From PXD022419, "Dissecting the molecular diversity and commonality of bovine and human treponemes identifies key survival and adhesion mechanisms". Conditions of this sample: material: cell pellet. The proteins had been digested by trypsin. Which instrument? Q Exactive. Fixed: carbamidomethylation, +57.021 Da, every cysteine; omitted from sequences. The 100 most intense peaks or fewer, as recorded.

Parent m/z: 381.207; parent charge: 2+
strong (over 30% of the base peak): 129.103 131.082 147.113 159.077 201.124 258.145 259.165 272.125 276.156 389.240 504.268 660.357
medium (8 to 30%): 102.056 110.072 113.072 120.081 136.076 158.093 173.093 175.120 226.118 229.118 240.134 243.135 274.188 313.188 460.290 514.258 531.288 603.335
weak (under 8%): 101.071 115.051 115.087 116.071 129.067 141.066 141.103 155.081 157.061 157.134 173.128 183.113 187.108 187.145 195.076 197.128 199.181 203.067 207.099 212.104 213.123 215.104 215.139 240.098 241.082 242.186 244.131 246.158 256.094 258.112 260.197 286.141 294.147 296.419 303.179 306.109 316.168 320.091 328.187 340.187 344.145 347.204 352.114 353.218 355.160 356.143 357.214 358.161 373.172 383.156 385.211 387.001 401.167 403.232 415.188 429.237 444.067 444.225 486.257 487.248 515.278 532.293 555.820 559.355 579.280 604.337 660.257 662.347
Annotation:
- y1 +K, 147.11
- y2 +E, 276.16
- y3 +L, 389.24
- y4 +D, 504.27
- y5 +V, 603.34
- y6 +G, 660.36
- b2 +TG, 159.08
- b3 +V, 258.15
- b4 +D, 373.17
- b5 +L, 486.26
- y1-H2O, 129.10
- b2-H2O, 141.07
- b3-H2O, 240.13
- b4-H2O, 355.16
- a2, 131.08
- internal GVD, 272.13
- internal VDL, 328.19
- internal DLE, 358.16
- internal GVDL, 385.21
- imm(E), 102.06
- y5 isotope, 604.34
Likeliest peptide: TGVDLEK
Conf.: high
Also possible: none in contention
Chemical formula: C32H56N8O13
Cleavages seen: 6 of 6
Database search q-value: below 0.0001
Observed mass: 760.399 Da
Order not fixed by the main ion series: none